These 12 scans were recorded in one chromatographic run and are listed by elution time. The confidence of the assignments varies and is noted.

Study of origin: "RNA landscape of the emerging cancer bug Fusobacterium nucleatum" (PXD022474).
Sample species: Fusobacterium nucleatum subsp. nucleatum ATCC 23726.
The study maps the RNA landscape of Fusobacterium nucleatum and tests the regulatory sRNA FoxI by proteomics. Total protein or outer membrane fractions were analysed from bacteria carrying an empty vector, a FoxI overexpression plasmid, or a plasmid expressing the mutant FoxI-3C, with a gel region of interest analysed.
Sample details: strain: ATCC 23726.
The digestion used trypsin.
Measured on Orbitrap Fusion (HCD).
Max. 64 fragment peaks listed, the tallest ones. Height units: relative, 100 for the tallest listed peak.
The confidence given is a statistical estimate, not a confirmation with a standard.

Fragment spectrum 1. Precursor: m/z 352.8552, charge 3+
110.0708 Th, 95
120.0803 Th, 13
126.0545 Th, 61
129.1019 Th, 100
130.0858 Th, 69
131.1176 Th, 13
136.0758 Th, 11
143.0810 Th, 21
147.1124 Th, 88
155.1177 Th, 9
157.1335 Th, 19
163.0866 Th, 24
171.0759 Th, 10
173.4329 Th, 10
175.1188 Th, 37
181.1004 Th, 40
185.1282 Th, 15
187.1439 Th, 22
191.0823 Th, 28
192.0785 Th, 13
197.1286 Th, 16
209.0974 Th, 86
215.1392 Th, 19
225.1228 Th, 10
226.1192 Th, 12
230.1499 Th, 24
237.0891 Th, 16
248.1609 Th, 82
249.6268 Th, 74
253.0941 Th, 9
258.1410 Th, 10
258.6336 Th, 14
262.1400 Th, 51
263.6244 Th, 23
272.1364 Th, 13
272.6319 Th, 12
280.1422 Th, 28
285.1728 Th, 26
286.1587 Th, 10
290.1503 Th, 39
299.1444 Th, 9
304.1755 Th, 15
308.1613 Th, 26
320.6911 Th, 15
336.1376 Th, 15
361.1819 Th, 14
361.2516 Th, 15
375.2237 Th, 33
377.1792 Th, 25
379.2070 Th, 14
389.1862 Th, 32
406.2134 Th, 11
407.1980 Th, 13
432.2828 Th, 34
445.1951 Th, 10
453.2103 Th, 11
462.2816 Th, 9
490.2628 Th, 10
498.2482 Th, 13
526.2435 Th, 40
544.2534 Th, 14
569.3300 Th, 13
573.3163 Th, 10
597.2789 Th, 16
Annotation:
y1-H2O: 129.1019
immonium H: 110.0708
y1: 147.1124
y2: 248.1609
y1-NH3: 130.0858
y4: 432.2828
a3: 389.1862
int AHA: 280.1422
y5++: 285.1728
y2-H2O: 230.1499
a1: 143.0810
y3: 361.2516
y6++: 320.6911
int VAHA: 379.2070
y5: 569.3300
b1: 171.0759
Candidate peptides: {"(ac)-QM(ox)VAHALTK": 0.85}
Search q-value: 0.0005

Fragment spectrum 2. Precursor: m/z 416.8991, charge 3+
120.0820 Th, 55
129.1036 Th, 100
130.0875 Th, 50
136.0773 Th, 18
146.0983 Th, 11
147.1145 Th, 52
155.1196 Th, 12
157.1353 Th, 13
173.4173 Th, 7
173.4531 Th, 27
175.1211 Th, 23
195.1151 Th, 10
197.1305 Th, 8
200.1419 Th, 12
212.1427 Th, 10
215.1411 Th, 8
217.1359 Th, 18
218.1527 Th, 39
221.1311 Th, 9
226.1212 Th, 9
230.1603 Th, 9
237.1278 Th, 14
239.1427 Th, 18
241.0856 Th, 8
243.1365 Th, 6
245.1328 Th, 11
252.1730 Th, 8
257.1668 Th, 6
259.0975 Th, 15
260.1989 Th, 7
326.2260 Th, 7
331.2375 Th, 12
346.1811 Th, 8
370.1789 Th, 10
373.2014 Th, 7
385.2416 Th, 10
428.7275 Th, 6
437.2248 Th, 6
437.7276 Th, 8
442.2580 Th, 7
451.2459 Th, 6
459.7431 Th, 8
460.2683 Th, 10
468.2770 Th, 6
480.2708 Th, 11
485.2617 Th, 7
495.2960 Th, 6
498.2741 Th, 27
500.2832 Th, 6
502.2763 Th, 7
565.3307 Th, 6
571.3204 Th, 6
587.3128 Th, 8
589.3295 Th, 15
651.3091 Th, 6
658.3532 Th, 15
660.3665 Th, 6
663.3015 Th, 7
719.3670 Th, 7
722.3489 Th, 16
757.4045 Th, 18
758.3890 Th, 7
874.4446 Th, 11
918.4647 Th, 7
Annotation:
y1-H2O: 129.1036
immonium F: 120.0820
y1: 147.1145
y1-NH3: 130.0875
y2: 218.1527
b2-NH3: 239.1427
y5: 589.3295
y2-H2O: 200.1419
y3: 331.2375
b7++: 459.7431
b7: 918.4647
b4-H2O++: 257.1668
y5-H2O: 571.3204
Candidate peptides: {"(+26)-TKKFEEEIAK": 0.75}

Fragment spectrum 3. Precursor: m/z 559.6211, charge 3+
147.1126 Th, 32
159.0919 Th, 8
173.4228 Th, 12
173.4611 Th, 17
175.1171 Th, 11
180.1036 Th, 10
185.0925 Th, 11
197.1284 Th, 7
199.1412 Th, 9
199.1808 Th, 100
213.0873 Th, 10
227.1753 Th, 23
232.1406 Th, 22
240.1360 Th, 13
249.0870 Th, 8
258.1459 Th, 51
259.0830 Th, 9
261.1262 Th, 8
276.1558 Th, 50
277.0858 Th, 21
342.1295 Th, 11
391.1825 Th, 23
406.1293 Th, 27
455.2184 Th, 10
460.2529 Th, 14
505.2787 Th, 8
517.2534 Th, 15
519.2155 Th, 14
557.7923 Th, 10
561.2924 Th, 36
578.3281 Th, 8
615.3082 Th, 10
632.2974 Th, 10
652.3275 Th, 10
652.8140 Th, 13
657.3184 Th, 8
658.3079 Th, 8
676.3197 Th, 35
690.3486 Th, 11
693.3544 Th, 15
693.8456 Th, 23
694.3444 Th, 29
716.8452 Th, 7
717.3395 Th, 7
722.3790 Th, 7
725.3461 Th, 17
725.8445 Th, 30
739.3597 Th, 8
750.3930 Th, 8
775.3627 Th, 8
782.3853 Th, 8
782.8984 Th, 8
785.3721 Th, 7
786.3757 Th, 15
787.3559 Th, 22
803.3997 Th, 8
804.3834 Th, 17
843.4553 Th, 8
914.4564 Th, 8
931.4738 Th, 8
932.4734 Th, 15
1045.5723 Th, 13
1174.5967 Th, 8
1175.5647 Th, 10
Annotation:
a2: 199.1808
y2-H2O: 258.1459
y2: 276.1558
y5: 561.2924
y6: 676.3197
y1: 147.1126
y12++: 725.8445
y12-CH4SO++ isotope: 694.3444
int M(ox)EE: 406.1293
y3: 391.1825
y12-CH4SO++: 693.8456
b2: 227.1753
y7-NH3: 787.3559
int M(ox)E: 277.0858
y7: 804.3834
y8: 932.4734
y7-H2O: 786.3757
int IM(ox)EE: 519.2155
y9: 1045.5723
b5: 632.2974
y11++: 652.3275
y13++: 782.3853
y6-H2O: 658.3079
y10: 1174.5967
int IM(ox): 261.1262
y8-H2O: 914.4564
y12-NH3++: 717.3395
y12-H2O++: 716.8452
Candidate peptides: {"LIM(ox)EELKQN(deam)GIDEK": 0.99}
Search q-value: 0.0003

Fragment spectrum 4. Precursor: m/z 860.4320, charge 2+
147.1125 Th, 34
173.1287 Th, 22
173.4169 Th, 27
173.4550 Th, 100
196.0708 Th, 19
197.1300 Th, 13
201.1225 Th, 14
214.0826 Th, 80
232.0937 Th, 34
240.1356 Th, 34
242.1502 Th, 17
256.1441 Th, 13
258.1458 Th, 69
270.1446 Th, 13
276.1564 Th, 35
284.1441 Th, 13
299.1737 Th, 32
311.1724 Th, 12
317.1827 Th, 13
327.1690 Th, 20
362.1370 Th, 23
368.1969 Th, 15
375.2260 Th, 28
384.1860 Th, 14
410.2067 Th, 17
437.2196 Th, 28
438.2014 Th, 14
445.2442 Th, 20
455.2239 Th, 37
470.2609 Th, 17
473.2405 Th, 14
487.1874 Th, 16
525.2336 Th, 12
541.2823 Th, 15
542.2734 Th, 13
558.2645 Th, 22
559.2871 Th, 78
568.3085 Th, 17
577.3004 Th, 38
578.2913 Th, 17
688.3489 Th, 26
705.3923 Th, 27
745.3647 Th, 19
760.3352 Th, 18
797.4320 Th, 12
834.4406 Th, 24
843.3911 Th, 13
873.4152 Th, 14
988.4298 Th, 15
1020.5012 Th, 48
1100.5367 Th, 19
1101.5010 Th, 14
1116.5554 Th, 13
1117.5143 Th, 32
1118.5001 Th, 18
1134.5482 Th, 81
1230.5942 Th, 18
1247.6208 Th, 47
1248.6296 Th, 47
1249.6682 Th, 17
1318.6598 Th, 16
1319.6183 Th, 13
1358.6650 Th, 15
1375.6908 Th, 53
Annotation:
y9: 1134.5482
b3-H2O: 214.0826
y4-H2O: 559.2871
y2-H2O: 258.1458
y12: 1375.6908
y8: 1020.5012
y10 isotope: 1248.6296
y10: 1247.6208
y4: 577.3004
b6-H2O: 455.2239
y2: 276.1564
y1: 147.1125
b3: 232.0937
int ALN: 299.1737
y9-NH3: 1117.5143
y3: 375.2260
y5: 705.3923
y12++: 688.3489
y6: 834.4406
int SL-CO: 173.1287
a6: 445.2442
b4-H2O: 327.1690
y10-NH3: 1230.5942
b7-H2O: 568.3085
int LGA: 242.1502
y11: 1318.6598
y12-NH3: 1358.6650
b6: 473.2405
b5-H2O: 384.1860
int SL: 201.1225
Candidate peptides: {"GSSLGALNGEEKW(ox)VEK": 0.90}
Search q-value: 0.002

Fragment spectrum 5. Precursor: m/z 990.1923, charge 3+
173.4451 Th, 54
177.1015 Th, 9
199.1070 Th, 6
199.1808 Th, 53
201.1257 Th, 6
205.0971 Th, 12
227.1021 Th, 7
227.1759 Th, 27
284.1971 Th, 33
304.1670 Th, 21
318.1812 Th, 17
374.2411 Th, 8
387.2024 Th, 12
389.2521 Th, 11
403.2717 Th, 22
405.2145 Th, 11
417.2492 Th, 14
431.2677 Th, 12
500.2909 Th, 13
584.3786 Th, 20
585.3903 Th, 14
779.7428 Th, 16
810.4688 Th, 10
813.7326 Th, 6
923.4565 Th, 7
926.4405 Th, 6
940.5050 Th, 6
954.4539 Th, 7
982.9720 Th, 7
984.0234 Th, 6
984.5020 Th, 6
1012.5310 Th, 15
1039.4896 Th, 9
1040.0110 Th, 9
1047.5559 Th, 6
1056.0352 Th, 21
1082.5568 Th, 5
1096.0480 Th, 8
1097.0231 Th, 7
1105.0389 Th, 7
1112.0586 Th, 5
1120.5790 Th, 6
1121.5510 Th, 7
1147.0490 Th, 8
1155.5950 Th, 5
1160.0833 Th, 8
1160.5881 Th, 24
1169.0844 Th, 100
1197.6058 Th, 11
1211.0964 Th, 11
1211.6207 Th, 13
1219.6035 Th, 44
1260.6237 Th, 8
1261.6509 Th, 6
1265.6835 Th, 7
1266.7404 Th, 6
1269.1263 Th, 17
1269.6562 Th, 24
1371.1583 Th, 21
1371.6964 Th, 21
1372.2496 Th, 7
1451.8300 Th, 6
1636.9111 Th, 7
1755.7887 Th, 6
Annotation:
y23++: 1169.0844
a2: 199.1808
y24++: 1219.6035
b3: 284.1971
b2: 227.1759
y23-NH3++: 1160.5881
a4: 403.2717
int GFV: 304.1670
y21++: 1056.0352
y5: 584.3786
int IGF: 318.1812
y20++: 1012.5310
int IGFV: 417.2492
int GF: 205.0971
b4: 431.2677
int GFVT: 405.2145
y24-NH3++: 1211.0964
y7: 810.4688
int GF-CO: 177.1015
y23-H2O++: 1160.0833
y3: 374.2411
y25-NH3++: 1260.6237
y15: 1636.9111
int PE: 227.1021
y22++: 1120.5790
y19++: 984.0234
int TP: 199.1070
y18++: 940.5050
int VT: 201.1257
y22-NH3++: 1112.0586
Candidate peptides: {"IIGFVTPESGSGGEGEGKGNRKPEPLNIK as its M+1 isotope": 0.99}
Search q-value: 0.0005

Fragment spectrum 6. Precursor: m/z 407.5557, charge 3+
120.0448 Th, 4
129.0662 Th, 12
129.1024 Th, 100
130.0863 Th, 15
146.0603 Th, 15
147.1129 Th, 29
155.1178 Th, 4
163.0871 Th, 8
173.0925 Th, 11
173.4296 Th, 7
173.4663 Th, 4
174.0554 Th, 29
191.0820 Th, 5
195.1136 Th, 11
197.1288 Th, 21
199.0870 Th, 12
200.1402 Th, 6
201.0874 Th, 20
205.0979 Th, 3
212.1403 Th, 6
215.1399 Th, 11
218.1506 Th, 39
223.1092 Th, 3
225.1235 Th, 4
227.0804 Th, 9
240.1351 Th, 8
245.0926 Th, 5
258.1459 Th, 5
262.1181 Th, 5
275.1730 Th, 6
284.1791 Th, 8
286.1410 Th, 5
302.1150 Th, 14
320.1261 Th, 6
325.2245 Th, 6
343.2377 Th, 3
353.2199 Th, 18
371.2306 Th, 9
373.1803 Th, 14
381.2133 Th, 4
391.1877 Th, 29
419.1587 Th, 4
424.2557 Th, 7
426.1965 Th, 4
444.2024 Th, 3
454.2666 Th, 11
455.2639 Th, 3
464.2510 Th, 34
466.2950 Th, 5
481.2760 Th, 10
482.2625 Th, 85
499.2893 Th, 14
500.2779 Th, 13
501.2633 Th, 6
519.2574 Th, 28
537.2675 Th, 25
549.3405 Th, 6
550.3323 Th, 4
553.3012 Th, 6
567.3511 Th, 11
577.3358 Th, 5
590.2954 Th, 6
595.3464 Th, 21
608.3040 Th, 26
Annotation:
y1-H2O: 129.1024
b4-H2O: 482.2625
y2: 218.1506
y1: 147.1129
y4-H2O: 519.2574
y5: 608.3040
y4: 537.2675
b5-H2O: 595.3464
b3-H2O: 353.2199
y1-NH3: 130.0863
b4: 500.2779
a2: 215.1399
b3: 371.2306
y5-H2O: 590.2954
y2-H2O: 200.1402
b2-H2O: 225.1235
a3: 343.2377
Candidate peptides: {"ELKEIAEW(kyn)AK": 0.90}
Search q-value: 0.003

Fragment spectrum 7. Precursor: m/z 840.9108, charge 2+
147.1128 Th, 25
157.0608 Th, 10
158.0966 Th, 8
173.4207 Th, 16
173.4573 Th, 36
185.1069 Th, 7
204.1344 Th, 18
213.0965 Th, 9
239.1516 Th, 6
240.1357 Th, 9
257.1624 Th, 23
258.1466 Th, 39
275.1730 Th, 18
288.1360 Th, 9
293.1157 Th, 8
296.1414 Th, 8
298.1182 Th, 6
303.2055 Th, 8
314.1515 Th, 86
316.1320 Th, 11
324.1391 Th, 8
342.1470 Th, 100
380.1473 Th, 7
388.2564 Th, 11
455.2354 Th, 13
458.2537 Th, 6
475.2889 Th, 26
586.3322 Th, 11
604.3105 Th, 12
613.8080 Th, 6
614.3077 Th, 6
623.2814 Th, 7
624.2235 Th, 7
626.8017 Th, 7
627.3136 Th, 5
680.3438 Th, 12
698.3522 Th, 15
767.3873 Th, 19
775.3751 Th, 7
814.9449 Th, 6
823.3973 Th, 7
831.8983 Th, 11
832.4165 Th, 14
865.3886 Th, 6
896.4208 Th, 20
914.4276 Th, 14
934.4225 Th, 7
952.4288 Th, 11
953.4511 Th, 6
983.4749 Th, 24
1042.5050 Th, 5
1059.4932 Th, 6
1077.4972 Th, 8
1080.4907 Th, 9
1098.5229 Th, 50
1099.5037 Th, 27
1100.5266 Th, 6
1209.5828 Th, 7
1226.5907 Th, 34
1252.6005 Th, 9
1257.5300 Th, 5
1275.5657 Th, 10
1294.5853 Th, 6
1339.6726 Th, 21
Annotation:
b2: 342.1470
a2: 314.1515
y2-NH3: 258.1466
y10: 1226.5907
y4: 475.2889
y1: 147.1128
y8: 983.4749
y2-H2O: 257.1624
y11: 1339.6726
y7: 896.4208
y6: 767.3873
y2: 275.1730
b5: 698.3522
b7: 914.4276
b3: 455.2354
b5-H2O: 680.3438
y3: 388.2564
p-H2O++: 831.8983
b10-H2O: 1275.5657
y9-H2O: 1080.4907
b2-H2O: 324.1391
int EY: 293.1157
b8: 1077.4972
int SEY: 380.1473
y10-NH3: 1209.5828
b8-H2O: 1059.4932
y10++ isotope: 614.3077
y4-NH3: 458.2537
y10++: 613.8080
Candidate peptides: {"(+26)-EWLKDSEYESLQK": 0.85}
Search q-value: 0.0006

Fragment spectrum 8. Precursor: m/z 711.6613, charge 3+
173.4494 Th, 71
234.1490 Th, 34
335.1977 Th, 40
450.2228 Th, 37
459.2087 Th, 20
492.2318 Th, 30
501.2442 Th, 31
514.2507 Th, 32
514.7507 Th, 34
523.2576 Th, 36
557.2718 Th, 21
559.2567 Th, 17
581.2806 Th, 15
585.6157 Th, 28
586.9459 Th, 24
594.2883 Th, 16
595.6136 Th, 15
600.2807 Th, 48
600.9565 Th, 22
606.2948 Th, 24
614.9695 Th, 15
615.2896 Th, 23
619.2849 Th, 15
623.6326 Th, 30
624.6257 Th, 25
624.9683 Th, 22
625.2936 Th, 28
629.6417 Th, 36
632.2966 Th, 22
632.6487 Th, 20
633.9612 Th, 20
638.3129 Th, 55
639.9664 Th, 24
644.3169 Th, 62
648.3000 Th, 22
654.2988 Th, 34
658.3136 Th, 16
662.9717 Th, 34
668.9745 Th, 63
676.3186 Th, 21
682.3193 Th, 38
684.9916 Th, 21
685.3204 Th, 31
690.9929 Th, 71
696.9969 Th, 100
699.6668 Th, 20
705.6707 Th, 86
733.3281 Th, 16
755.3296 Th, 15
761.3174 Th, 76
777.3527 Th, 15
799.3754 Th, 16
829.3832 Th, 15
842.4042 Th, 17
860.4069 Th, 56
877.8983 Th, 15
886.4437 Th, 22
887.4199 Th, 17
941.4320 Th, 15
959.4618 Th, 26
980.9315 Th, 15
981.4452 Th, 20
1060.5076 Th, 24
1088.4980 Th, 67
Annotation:
p-H2O+++: 705.6707
b7: 761.3174
b10: 1088.4980
y17+++: 644.3169
y3: 335.1977
y9++: 523.2576
y9-NH3++: 514.7507
y2: 234.1490
y9-H2O++: 514.2507
b9: 959.4618
a10: 1060.5076
a7: 733.3281
b12-NH3++: 658.3136
Candidate peptides: {"SDDRTGEVVEFPVTLDTSK plus a calcium ion in place of two protons (+37.947 Da), site not determined": 0.40}

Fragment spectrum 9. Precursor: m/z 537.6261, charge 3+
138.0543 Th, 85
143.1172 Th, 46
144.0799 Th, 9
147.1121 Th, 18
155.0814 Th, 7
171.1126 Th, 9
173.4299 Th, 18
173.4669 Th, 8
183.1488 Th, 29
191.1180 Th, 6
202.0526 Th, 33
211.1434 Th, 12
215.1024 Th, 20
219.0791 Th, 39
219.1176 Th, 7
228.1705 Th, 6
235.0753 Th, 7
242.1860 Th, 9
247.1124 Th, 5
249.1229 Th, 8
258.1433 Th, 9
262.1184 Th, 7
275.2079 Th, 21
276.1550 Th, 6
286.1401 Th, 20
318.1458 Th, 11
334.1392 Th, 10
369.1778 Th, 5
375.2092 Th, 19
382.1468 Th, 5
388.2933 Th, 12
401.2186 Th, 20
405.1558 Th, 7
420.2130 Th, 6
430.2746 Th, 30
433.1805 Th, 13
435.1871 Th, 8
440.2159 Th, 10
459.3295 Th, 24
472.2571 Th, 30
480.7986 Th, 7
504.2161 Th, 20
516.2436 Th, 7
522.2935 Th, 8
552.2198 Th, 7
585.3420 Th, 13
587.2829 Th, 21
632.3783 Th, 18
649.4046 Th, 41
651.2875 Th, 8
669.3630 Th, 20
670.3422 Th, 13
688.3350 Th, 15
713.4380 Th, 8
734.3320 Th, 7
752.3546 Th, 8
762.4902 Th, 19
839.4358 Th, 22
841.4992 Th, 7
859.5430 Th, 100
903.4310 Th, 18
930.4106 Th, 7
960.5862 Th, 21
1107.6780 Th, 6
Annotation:
y7: 859.5430
y5: 649.4046
b2: 219.0791
y7++: 430.2746
int PIW(kyn)A: 472.2571
y4: 459.3295
b6-CH4SO: 587.2829
y8: 960.5862
y2: 275.2079
int VDA: 286.1401
b5: 504.2161
int PIW(kyn): 401.2186
y6: 762.4902
y5-NH3: 632.3783
y1: 147.1121
b7-CH4SO: 688.3350
b4: 433.1805
int PIW(kyn)AL: 585.3420
y3: 388.2933
b3: 318.1458
int DAF: 334.1392
b5-CH4SO: 440.2159
b6: 651.2875
int DAFT: 435.1871
int PIW(kyn)ALK: 713.4380
y8++: 480.7986
b2-CH4SO: 155.0814
b7-H2O: 734.3320
y9: 1107.6780
b4-CH4SO: 369.1778
Candidate peptides: {"AM(ox)VDAFTPIW(kyn)ALKK": 0.90}
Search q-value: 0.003

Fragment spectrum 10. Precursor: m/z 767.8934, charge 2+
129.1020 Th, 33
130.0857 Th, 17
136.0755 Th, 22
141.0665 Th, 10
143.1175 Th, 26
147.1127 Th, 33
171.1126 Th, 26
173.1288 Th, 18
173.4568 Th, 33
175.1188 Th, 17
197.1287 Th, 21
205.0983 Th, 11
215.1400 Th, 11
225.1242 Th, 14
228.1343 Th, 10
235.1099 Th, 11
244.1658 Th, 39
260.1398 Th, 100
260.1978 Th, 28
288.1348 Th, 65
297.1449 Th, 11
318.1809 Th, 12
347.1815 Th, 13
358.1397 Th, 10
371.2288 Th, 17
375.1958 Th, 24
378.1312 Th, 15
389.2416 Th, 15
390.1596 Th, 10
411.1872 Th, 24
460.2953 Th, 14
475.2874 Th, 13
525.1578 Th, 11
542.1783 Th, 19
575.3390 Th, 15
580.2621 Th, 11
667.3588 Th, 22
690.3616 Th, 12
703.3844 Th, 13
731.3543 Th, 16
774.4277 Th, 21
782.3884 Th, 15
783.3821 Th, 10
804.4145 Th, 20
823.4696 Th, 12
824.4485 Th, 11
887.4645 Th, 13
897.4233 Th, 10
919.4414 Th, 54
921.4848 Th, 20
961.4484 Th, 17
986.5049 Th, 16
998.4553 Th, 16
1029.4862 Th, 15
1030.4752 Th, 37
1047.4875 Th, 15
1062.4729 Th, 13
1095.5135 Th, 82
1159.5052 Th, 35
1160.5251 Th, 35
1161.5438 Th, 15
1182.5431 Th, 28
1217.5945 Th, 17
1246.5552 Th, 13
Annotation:
y8: 919.4414
y9-NH3: 1030.4752
y1-H2O: 129.1020
y1: 147.1127
y2: 260.1978
b2: 171.1126
a2: 143.1175
b4: 375.1958
y7: 804.4145
y11: 1217.5945
y1-NH3: 130.0857
y3-H2O: 371.2288
y5: 575.3390
y3: 389.2416
b10: 1047.4875
y9-H2O: 1029.4862
y6: 690.3616
b3: 318.1809
Candidate peptides: {"GLFGLQN(deam)NDSVEIK": 0.90, "GLFGLQNN(deam)DSVEIK": 0.10}
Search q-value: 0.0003

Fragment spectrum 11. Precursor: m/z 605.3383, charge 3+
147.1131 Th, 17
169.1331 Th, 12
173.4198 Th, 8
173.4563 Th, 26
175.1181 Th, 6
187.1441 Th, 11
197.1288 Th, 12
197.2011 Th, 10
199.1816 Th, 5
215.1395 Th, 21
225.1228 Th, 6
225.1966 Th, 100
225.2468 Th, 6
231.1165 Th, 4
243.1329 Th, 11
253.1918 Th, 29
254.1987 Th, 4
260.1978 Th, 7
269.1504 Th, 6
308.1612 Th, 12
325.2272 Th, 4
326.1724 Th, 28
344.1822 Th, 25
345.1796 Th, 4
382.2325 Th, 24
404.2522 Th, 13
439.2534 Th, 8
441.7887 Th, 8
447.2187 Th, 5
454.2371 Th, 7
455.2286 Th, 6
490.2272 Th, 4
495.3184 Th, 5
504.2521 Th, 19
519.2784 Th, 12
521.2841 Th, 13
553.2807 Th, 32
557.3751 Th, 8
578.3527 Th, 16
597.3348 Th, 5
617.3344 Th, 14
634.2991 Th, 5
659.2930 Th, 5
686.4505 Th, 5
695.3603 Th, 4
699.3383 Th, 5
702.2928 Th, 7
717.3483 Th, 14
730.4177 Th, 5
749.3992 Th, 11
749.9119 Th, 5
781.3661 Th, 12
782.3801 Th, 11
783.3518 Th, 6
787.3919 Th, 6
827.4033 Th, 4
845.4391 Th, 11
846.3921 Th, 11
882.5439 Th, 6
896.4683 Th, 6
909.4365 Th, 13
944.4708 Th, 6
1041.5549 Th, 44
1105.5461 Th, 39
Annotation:
a2: 225.1966
y10-CH4SO: 1041.5549
y10: 1105.5461
y10++: 553.2807
b2: 253.1918
int EIT-H2O: 326.1724
int EIT: 344.1822
b3: 382.2325
y1: 147.1131
b5-H2O: 578.3527
y10-CH4SO++: 521.2841
y4: 404.2522
y8: 909.4365
y5: 519.2784
y8-CH4SO: 845.4391
y2: 260.1978
y8++: 455.2286
y6: 634.2991
b4: 495.3184
Candidate peptides: {"(+26)-IIEITIPVKM(ox)DDGSIK": 0.45, "(+26)-IIEITIPVKM(ox)DDGSLK": 0.45}

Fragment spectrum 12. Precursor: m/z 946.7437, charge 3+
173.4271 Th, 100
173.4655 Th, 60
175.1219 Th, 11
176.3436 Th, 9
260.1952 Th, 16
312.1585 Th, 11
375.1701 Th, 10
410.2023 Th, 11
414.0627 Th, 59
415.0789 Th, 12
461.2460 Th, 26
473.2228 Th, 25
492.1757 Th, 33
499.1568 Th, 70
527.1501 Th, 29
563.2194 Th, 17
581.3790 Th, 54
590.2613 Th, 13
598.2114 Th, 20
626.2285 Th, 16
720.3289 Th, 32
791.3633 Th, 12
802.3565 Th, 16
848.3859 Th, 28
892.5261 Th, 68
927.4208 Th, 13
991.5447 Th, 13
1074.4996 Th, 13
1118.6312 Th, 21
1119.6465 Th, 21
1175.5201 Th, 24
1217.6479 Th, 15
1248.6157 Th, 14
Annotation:
a4: 499.1568
b3: 414.0627
y8: 720.3289
b4: 527.1501
y10: 848.3859
y5: 461.2460
y11++: 473.2228
y13: 1175.5201
y11-H2O: 927.4208
y9: 791.3633
y1: 175.1219
int C(cam)LT: 375.1701
Candidate peptides: {"M(ox)C(triox)DLVLDGGFGAFC(cam)LTEPGAGSDASAGR": 0.40}